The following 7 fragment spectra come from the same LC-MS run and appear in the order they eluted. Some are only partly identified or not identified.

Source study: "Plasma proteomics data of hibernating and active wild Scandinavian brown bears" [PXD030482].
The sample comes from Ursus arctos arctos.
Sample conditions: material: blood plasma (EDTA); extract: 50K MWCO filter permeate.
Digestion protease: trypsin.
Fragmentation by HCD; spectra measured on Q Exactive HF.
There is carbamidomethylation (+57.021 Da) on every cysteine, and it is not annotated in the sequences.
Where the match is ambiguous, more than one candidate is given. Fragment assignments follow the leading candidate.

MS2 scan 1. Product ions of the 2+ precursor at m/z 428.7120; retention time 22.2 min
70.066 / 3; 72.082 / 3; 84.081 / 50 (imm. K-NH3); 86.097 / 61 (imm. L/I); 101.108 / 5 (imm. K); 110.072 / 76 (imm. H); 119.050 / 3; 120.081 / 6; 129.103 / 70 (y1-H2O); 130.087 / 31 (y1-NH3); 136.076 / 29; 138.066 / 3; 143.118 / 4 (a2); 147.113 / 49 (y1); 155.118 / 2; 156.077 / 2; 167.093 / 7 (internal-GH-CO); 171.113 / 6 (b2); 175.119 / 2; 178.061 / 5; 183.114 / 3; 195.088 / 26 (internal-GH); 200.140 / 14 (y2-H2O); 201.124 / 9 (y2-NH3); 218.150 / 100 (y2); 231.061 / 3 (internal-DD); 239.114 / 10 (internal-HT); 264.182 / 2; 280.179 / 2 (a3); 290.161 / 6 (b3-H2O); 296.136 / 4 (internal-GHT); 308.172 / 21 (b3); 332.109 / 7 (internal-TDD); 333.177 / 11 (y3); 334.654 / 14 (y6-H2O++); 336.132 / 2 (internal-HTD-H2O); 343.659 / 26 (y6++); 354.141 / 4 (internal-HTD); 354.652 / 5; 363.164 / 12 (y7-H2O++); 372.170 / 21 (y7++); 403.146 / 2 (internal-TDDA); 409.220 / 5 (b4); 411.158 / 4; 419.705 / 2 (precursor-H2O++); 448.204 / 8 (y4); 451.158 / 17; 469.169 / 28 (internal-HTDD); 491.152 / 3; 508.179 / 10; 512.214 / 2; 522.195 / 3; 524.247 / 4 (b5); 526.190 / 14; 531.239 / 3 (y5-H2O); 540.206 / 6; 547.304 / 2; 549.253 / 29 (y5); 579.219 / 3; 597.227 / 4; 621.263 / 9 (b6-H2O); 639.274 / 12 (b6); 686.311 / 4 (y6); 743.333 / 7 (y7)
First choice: LGHTDDAK
Posterior probability: 99%
Modifications: none
Molecular formula: C35H57N11O14
Precursor neutral mass: 855.409 Da
Cleavage: one end was not made by the enzyme
Residues the ladder does not order: none

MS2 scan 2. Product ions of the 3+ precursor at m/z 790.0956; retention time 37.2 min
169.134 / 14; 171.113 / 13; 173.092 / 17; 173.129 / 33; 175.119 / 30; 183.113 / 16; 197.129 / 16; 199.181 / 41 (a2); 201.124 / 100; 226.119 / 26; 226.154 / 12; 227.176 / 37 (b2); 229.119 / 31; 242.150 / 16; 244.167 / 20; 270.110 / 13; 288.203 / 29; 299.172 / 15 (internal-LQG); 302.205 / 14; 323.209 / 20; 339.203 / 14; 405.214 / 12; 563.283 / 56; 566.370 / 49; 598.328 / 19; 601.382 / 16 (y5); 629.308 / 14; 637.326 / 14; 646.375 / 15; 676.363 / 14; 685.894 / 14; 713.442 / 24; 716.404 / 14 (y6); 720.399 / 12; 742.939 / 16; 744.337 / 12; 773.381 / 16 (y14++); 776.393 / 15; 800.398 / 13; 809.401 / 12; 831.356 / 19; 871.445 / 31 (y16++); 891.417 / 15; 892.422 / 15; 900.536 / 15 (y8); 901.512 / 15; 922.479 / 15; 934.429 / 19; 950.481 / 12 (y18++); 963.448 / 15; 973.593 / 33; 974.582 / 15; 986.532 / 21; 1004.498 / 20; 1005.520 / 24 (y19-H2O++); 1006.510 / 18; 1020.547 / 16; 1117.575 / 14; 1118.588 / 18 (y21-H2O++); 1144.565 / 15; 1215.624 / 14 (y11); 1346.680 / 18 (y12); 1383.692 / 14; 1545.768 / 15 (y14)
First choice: ILLQGTPVAQMAEDAIDANRLK selected as M+1
Posterior probability: 90%
Modifications: none
Molecular formula: C102H175N29O33S
Precursor neutral mass: 2367.265 Da (M+1 peak)
Residues the ladder does not order: L3-Q4, G5-T6, P7-V8, A9-Q10, A12-D14, A15-I16, A18-K22

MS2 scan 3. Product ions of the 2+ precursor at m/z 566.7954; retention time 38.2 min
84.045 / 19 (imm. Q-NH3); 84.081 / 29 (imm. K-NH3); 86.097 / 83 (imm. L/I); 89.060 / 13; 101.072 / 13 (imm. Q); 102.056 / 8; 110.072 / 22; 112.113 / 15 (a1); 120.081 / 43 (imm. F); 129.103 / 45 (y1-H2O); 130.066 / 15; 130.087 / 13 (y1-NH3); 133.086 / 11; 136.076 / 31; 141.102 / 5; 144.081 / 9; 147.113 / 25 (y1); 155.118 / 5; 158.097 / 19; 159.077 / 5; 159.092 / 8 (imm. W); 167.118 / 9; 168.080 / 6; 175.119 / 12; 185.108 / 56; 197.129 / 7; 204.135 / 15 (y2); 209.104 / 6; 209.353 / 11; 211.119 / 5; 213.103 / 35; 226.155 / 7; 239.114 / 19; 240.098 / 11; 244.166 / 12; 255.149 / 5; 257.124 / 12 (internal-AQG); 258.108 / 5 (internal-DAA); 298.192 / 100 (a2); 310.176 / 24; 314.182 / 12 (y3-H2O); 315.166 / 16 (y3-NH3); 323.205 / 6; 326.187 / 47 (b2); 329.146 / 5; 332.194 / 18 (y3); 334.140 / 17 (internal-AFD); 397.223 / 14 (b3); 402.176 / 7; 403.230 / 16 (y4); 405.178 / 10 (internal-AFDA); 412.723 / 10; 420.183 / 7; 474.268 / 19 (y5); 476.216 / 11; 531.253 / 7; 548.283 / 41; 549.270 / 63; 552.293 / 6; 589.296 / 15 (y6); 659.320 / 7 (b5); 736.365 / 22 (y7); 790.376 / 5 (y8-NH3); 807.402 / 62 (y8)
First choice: [+26.0157]-LWAFDAAQGK
Posterior probability: 85%
Next best: something unlisted (prob. 15%)
Modifications: an acetaldehyde adduct on the N-terminus
Precursor neutral mass: 1131.576 Da
Residues the ladder does not order: L1-W2

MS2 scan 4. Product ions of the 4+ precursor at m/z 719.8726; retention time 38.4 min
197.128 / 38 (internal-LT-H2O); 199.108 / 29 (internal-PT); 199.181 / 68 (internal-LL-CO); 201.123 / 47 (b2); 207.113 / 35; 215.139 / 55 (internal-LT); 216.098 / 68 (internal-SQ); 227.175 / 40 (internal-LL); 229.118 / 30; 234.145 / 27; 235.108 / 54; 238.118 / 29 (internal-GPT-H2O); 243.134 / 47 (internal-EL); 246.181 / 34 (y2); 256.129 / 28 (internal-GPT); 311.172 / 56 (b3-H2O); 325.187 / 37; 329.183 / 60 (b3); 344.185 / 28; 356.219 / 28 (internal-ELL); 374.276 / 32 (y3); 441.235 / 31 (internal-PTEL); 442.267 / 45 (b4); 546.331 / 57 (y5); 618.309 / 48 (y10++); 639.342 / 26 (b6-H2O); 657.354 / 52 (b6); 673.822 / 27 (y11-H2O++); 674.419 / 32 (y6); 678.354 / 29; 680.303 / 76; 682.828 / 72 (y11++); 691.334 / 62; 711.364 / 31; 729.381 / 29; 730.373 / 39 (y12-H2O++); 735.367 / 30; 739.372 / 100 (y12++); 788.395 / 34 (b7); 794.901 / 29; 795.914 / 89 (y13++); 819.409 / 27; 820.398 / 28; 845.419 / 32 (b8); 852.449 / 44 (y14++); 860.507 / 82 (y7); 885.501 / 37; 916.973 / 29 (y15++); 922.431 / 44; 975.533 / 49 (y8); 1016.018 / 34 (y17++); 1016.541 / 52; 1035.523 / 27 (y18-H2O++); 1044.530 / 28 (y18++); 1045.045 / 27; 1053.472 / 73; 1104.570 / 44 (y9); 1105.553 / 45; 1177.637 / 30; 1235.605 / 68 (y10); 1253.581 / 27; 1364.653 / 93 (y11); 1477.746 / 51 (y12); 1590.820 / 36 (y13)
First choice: ISQLTNMGPTELLIEMEDWKGDKVK selected as M+1
Posterior probability: 99%
Modifications: none
Molecular formula: C126H207N31O41S2
Precursor neutral mass: 2875.461 Da (M+1 peak)
Residues the ladder does not order: I1-S2, T5-N6, P9-T10, G21-D22, V24-K25

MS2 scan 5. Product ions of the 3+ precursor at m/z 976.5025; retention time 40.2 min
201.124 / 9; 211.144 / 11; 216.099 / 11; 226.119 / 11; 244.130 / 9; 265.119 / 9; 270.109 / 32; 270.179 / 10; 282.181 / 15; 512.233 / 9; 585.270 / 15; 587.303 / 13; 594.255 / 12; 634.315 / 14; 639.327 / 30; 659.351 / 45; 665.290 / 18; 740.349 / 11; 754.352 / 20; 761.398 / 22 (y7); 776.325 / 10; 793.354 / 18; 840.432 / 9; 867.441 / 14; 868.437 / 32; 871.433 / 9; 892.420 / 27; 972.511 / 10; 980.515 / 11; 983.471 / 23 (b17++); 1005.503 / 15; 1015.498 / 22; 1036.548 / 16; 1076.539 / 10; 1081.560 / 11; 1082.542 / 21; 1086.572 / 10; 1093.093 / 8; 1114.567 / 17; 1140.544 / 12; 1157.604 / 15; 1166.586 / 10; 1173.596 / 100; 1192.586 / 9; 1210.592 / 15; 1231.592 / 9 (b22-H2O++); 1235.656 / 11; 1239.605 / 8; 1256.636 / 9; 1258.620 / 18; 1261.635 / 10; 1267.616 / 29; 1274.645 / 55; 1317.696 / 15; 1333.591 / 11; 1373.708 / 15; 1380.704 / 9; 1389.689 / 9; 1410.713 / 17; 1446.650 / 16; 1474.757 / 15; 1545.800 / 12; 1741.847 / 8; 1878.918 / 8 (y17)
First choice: GFPIKEDFLEQSEQLFGAKPMSLTGR selected as M+2
Posterior probability: 50%
Next best: something unlisted (prob. 50%)
Precursor neutral mass: 2926.486 Da (M+2 peak)

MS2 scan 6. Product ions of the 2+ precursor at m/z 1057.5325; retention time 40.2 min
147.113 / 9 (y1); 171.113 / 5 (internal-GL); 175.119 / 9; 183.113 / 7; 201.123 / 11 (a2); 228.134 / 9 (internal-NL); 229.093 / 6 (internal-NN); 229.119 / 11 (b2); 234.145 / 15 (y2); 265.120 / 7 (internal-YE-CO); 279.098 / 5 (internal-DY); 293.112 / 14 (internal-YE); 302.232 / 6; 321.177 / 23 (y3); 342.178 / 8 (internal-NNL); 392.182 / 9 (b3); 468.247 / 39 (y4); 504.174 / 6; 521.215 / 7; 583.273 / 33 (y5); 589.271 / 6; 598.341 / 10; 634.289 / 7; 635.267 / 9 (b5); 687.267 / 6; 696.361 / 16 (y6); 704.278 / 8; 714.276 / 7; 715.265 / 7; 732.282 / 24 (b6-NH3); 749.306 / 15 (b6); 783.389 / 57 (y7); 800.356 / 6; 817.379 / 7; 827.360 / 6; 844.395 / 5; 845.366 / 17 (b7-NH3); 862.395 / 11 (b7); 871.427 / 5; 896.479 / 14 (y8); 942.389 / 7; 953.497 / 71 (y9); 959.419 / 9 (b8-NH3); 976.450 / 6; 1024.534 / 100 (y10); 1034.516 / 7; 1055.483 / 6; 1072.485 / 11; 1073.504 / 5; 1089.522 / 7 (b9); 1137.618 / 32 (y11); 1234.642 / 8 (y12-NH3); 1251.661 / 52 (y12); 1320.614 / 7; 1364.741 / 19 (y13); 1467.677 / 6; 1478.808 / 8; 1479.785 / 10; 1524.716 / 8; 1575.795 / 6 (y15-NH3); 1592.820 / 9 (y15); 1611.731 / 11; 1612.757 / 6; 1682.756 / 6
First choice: LDYENNLNIAGLSLDFSSK selected as M+1
Posterior probability: 99%
Modifications: none
Molecular formula: C93H145N23O33
Precursor neutral mass: 2113.050 Da (M+1 peak)
Residues the ladder does not order: L1-D2

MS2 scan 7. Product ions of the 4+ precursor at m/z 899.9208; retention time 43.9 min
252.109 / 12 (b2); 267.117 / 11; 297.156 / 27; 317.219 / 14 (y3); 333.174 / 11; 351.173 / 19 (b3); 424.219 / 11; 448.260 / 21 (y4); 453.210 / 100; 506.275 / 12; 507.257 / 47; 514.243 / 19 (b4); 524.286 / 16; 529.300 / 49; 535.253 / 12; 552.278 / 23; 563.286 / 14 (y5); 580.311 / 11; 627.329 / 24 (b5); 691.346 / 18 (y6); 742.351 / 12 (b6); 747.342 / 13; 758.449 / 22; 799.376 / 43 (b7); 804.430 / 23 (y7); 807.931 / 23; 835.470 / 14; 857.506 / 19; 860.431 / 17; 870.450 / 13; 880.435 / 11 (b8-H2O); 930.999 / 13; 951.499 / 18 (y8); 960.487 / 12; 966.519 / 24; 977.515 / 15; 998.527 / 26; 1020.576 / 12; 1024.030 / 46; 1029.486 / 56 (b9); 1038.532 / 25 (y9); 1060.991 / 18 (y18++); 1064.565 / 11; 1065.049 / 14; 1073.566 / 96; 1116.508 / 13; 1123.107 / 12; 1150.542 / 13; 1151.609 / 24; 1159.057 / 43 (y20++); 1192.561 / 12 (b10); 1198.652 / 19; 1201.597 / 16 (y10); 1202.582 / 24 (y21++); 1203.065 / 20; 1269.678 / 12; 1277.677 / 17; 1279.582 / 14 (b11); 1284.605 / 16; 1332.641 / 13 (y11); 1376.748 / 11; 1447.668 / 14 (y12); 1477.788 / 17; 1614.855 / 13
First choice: HNVYIN[+0.9840]GVMYSPVSNTNEKDMYSFLQDMGLK selected as M+1
Posterior probability: 90%
Modifications: deamidation on N6
Molecular formula: C158H239N39O51S3
Precursor neutral mass: 3595.654 Da (M+1 peak)
Residues the ladder does not order: H1-N2, V8-M9, P12-V13, S14-K19, G29-K31